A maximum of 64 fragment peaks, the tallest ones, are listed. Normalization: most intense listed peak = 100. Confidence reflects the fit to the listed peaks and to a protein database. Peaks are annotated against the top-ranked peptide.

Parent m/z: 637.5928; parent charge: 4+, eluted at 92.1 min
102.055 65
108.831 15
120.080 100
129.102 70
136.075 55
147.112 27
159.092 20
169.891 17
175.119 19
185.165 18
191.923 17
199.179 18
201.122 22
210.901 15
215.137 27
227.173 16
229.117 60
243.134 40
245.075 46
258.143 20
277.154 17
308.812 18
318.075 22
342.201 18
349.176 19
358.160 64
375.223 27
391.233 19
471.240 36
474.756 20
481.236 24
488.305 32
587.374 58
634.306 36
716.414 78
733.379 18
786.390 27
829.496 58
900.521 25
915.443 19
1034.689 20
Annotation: 147.112 -> y1; 375.223 -> y3; 488.305 -> y4; 587.374 -> y5; 716.414 -> y6; 829.496 -> y7; 229.117 -> b2; 358.160 -> b3; 471.240 -> b4; 634.306 -> b5; 733.379 -> b6; 129.102 -> y1-H2O; 258.143 -> y2-H2O; 786.390 -> b7-H2O; 201.122 -> a2; 215.137 -> EL-CO internal; 243.134 -> EL internal; 245.075 -> DE internal; 277.154 -> LY internal; 342.201 -> LEV internal; 102.055 -> imm(E); 136.075 -> imm(Y)
Leading candidate: LDELYVAKPSTSVDEALEVLVEK
Match confidence: 99%
Other candidates: none close
PTMs: none
Chemical formula: C114H187N25O40
Calculated monoisotopic mass: 2546.3367 Da
Bonds covered: 11 of 22
Neutral mass: 2546.342 Da
Residues the ladder does not order: L1-D2, A7-A16, V21-E22

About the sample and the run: organism=Marchantia polymorpha. Recorded for this sample: run type: fraction series; material: thallus with rhizoids; pooled conditions: Tak-1, Tak-2, Mpfer-1, Mpmri-1; extract: strong cation exchange fractionation; fraction: SCX fraction 7. The protease here was trypsin. The instrument was Q Exactive Plus, and the fragmentation method was HCD.